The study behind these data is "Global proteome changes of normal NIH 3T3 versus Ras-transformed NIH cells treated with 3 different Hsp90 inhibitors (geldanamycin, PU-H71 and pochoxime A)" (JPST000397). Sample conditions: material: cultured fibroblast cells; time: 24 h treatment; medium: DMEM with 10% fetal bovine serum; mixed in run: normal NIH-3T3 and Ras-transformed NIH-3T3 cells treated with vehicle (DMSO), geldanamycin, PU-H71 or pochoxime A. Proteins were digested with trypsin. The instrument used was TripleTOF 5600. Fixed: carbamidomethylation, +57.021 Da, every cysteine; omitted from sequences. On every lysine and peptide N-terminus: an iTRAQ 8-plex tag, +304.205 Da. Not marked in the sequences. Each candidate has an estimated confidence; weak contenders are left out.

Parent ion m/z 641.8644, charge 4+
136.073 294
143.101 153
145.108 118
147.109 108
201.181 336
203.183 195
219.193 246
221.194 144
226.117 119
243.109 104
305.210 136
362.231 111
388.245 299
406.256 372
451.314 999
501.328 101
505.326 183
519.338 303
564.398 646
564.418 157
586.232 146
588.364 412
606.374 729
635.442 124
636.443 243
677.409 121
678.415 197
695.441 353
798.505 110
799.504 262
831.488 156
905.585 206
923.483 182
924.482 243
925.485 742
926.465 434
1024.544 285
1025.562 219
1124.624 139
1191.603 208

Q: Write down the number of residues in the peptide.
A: 17 residues.

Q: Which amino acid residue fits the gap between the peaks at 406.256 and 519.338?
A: Subtraction gives 113.082, which matches the residue mass of leucine or isoleucine (L/I) (113.084).

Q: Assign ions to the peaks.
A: [(451.314, "y1+ +K"), (564.398, "y2+ +I"), (695.441, "y3+ +M"), (905.585, "y5+ +PL"), (406.256, "b1+ +T"), (519.338, "b2+ +I"), (606.374, "b3+ +S"), (831.488, "b5+ +PQ"), (1191.603, "b8+ +NMD"), (678.415, "y3-NH3+"), (501.328, "b2-H2O+"), (588.364, "b3-H2O+"), (226.117, "internal PQ"), (243.109, "internal QN"), (305.210, "whole tag")]

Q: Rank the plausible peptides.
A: {"TISPQNMDILQNPLMIK": 0.99}
Probable co-eluting peptide: TVTAMDVVYALK, charge 3, m/z 640.38; its peaks: b2+ 505.326, y3+ 635.442, b4+ 677.409, y4+ 798.505, b6+ 923.483